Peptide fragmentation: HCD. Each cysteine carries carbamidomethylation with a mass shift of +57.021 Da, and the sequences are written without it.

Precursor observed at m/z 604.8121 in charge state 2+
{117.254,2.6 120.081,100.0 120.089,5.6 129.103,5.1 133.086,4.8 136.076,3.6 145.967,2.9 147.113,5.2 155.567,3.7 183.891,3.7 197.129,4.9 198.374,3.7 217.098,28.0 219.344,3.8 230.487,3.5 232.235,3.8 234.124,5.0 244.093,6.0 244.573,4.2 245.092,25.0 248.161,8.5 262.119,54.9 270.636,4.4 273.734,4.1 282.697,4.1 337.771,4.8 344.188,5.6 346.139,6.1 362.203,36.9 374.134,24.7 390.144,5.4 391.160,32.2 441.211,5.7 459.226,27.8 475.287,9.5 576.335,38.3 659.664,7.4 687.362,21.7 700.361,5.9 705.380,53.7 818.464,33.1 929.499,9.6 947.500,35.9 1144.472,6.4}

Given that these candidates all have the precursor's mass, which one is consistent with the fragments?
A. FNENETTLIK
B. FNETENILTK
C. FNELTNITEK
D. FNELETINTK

The answer is D.

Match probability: 0.99
Explained peaks: 120.081: immonium F, 129.103: y1-H2O, 147.113: y1, 234.124: a2, 244.093: int NE, 245.092: b2-NH3, 248.161: y2, 262.119: b2, 344.188: y3-H2O, 362.203: y3, 374.134: b3-NH3, 391.160: b3, 475.287: y4, 576.335: y5, 687.362: y6-H2O, 705.380: y6, 818.464: y7, 929.499: y8-H2O, 947.500: y8